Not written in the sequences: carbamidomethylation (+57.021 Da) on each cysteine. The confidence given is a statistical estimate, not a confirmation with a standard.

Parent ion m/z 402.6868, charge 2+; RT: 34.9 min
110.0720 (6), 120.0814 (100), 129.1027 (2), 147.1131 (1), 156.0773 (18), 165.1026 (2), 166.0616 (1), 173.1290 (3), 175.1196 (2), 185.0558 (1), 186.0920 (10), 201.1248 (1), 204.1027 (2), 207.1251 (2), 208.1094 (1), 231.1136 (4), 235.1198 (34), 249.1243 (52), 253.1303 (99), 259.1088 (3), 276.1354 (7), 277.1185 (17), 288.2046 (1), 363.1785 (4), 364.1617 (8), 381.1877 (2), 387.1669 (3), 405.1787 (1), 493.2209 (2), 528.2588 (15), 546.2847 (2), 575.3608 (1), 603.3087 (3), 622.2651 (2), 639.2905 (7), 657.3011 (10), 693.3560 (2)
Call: FEFQPH - confident, 99%
Mods: none
Formula: C39H49N9O10
Calculated mass: 803.3602 Da
Share of listed intensity explained: 90%
Bond coverage: 5 of 5
Fragment annotation: 110.0720 immonium H, 120.0814 immonium F, 156.0773 y1, 235.1198 y2-H2O, 249.1243 a2, 253.1303 y2, 259.1088 b2-H2O, 276.1354 internal-FQ, 277.1185 b2, 363.1785 y3-H2O, 364.1617 y3-NH3, 381.1877 y3, 387.1669 internal-EFQ-H2O, 405.1787 internal-EFQ, 528.2588 y4, 639.2905 y5-H2O, 657.3011 y5

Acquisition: Source species: Homo sapiens. Fragmentation = HCD.